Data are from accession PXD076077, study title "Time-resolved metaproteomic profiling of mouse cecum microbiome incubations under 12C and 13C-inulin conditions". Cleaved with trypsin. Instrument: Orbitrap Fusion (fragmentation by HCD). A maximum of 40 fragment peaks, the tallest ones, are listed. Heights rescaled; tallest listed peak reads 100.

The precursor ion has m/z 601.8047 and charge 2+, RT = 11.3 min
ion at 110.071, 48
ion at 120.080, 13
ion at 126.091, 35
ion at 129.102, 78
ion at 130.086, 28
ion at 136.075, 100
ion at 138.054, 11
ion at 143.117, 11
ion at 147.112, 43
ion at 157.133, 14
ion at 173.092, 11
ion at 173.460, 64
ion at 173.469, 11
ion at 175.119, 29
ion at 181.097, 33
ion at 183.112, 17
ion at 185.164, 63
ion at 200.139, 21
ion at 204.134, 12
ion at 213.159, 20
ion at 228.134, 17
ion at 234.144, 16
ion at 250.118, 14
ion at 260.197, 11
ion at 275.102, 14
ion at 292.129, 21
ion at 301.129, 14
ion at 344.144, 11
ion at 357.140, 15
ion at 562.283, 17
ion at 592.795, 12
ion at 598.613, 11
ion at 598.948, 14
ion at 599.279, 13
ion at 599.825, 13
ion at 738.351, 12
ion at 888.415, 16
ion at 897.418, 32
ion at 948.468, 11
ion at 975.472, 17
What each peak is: 147.112 y1 | 234.144 y2 | 562.283 y6 | 975.472 y10 | 228.134 b2 | 129.102 y1-H2O | 130.086 y1-NH3 | 200.139 a2 | 592.795 precursor-H2O++
Likeliest peptide: QVADQVAAGESK 90%
Mods: none | Molecular formula: C49H83N15O20 | Precursor mass error: +0.8 ppm | Matched intensity: 26% | Backbone bonds with an ion: 4 of 11 | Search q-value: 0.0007 | Residues whose order the peaks leave open: Q1-V2, A3-V6, A7-E10